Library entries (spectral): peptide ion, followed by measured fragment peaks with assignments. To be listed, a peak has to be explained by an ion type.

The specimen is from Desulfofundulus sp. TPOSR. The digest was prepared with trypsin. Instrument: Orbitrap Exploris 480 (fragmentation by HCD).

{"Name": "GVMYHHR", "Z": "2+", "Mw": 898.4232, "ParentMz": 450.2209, "data": [
  {"mz": 129.103, "intensity": 1.000, "assignment": "a2"},
  {"mz": 743.343, "intensity": 0.396, "assignment": "y5"},
  {"mz": 612.303, "intensity": 0.310, "assignment": "y4"},
  {"mz": 175.120, "intensity": 0.255, "assignment": "y1"},
  {"mz": 104.053, "intensity": 0.218, "assignment": "Imm-M"},
  {"mz": 372.176, "intensity": 0.150, "assignment": "y5++"},
  {"mz": 312.179, "intensity": 0.128, "assignment": "y2"},
  {"mz": 157.098, "intensity": 0.101, "assignment": "b2"},
  {"mz": 306.655, "intensity": 0.073, "assignment": "y4++"},
  {"mz": 110.072, "intensity": 0.071, "assignment": "Imm-H"},
  {"mz": 136.077, "intensity": 0.046, "assignment": "Imm-Y"},
  {"mz": 726.321, "intensity": 0.038, "assignment": "y5-NH3"}
]}
How sure: fairly confident

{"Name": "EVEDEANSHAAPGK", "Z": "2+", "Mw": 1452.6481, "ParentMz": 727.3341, "data": [
  {"mz": 301.188, "intensity": 1.000, "assignment": "y3"},
  {"mz": 201.124, "intensity": 0.551, "assignment": "a2"},
  {"mz": 1096.499, "intensity": 0.337, "assignment": "y11"},
  {"mz": 1153.479, "intensity": 0.303, "assignment": "b11"},
  {"mz": 718.330, "intensity": 0.303, "assignment": "p-H2O++"},
  {"mz": 1225.548, "intensity": 0.302, "assignment": "y12"},
  {"mz": 852.443, "intensity": 0.273, "assignment": "y9"},
  {"mz": 613.271, "intensity": 0.270, "assignment": "y12++"},
  {"mz": 229.120, "intensity": 0.221, "assignment": "b2"},
  {"mz": 372.227, "intensity": 0.180, "assignment": "y4"},
  {"mz": 781.402, "intensity": 0.173, "assignment": "y8"},
  {"mz": 981.483, "intensity": 0.167, "assignment": "y10"},
  {"mz": 580.322, "intensity": 0.154, "assignment": "y6"},
  {"mz": 1082.447, "intensity": 0.152, "assignment": "b10"},
  {"mz": 1135.480, "intensity": 0.151, "assignment": "b11-H2O"},
  {"mz": 204.136, "intensity": 0.147, "assignment": "y2"},
  {"mz": 211.109, "intensity": 0.146, "assignment": "b2-H2O"},
  {"mz": 245.080, "intensity": 0.141, "assignment": "int(ED)"},
  {"mz": 147.114, "intensity": 0.135, "assignment": "y1"},
  {"mz": 455.180, "intensity": 0.125, "assignment": "b4-H2O"},
  {"mz": 667.354, "intensity": 0.121, "assignment": "y7"},
  {"mz": 102.056, "intensity": 0.107, "assignment": "a1"},
  {"mz": 604.273, "intensity": 0.097, "assignment": "y12-H2O++"},
  {"mz": 1064.445, "intensity": 0.092, "assignment": "b10-H2O"},
  {"mz": 993.407, "intensity": 0.086, "assignment": "b9-H2O"},
  {"mz": 1207.549, "intensity": 0.074, "assignment": "y12-H2O"},
  {"mz": 443.264, "intensity": 0.073, "assignment": "y5"},
  {"mz": 491.245, "intensity": 0.068, "assignment": "y10++"},
  {"mz": 662.822, "intensity": 0.064, "assignment": "y13++"},
  {"mz": 548.761, "intensity": 0.064, "assignment": "y11++"}
]}
How sure: confident

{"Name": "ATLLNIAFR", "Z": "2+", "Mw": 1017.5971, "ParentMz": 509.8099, "data": [
  {"mz": 620.354, "intensity": 1.000, "assignment": "y5"},
  {"mz": 733.438, "intensity": 0.846, "assignment": "y6"},
  {"mz": 846.522, "intensity": 0.478, "assignment": "y7"},
  {"mz": 268.167, "intensity": 0.432, "assignment": "b3-H2O"},
  {"mz": 393.226, "intensity": 0.218, "assignment": "y3"},
  {"mz": 506.311, "intensity": 0.217, "assignment": "y4"},
  {"mz": 145.098, "intensity": 0.177, "assignment": "a2"},
  {"mz": 173.092, "intensity": 0.162, "assignment": "b2"},
  {"mz": 199.181, "intensity": 0.122, "assignment": "int(LL-CO)"},
  {"mz": 175.120, "intensity": 0.102, "assignment": "y1"},
  {"mz": 286.179, "intensity": 0.091, "assignment": "b3"},
  {"mz": 322.190, "intensity": 0.087, "assignment": "y2"},
  {"mz": 155.082, "intensity": 0.072, "assignment": "b2-H2O"},
  {"mz": 228.136, "intensity": 0.067, "assignment": "int(LN)"},
  {"mz": 120.081, "intensity": 0.065, "assignment": "Imm-F"},
  {"mz": 187.145, "intensity": 0.060, "assignment": "int(TL-CO)"},
  {"mz": 227.176, "intensity": 0.053, "assignment": "int(LL)"},
  {"mz": 603.321, "intensity": 0.052, "assignment": "y5-NH3"},
  {"mz": 215.140, "intensity": 0.050, "assignment": "int(TL)"},
  {"mz": 341.221, "intensity": 0.047, "assignment": "int(LLN)"},
  {"mz": 305.162, "intensity": 0.043, "assignment": "y2-NH3"},
  {"mz": 399.263, "intensity": 0.042, "assignment": "b4"},
  {"mz": 947.570, "intensity": 0.037, "assignment": "y8"},
  {"mz": 197.129, "intensity": 0.034, "assignment": "int(TL-H2O)"},
  {"mz": 376.197, "intensity": 0.033, "assignment": "y3-NH3"},
  {"mz": 716.418, "intensity": 0.033, "assignment": "y6-NH3"},
  {"mz": 299.172, "intensity": 0.028, "assignment": "int(NIA)"}
]}
How sure: confident